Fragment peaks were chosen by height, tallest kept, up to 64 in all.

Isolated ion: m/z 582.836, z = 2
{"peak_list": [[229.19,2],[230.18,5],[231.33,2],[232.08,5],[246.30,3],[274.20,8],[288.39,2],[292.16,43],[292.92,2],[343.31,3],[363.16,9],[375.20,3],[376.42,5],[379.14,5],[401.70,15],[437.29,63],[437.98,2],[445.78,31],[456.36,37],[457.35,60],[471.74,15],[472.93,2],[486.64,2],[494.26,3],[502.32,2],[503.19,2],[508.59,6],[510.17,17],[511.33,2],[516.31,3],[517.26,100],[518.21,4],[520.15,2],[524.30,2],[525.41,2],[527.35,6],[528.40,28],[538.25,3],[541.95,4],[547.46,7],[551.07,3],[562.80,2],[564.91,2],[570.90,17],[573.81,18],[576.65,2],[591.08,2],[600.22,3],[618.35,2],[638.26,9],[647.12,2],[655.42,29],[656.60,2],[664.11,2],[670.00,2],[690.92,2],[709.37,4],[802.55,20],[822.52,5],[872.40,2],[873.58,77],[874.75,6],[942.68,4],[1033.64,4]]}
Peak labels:
- y2-H2O, 274.20
- y2, 292.16
- b1, 343.31
- y3, 363.16
- b2, 456.36
- y4, 510.17
- y4 isotope, 511.33
- b3, 527.35
- parent-H2O^2+, 573.81
- y5, 638.26
- b4, 655.42
- b4 isotope, 656.60
- y6, 709.37
- b5, 802.55
- y7, 822.52
- b6, 873.58
- b6 isotope, 874.75
- b7, 1033.64
ID: [TMT6plex]-IIAQFAC[Carbamidomethyl]L 99%
Mods: a TMT 6/10/11-plex tag on the N-terminus and carbamidomethylation on C7; Theoretical neutral mass: 1163.6576 Da; Bonds covered: 7 of 7; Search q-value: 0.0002; Protein match: Meiosis-specific nuclear structural protein 1 (PAPYR_11231, A0ABQ8U470)

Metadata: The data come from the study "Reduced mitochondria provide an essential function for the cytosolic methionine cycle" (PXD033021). The specimen is from Paratrimastix pyriformis. Recorded for this sample: material: cells; tmt channels: differential centrifugation subcellular fractions (LOPIT). Digest: trypsin. Fragmentation by CID; spectra measured on Orbitrap Fusion. The fragment scans are low resolution (about ±0.5 m/z).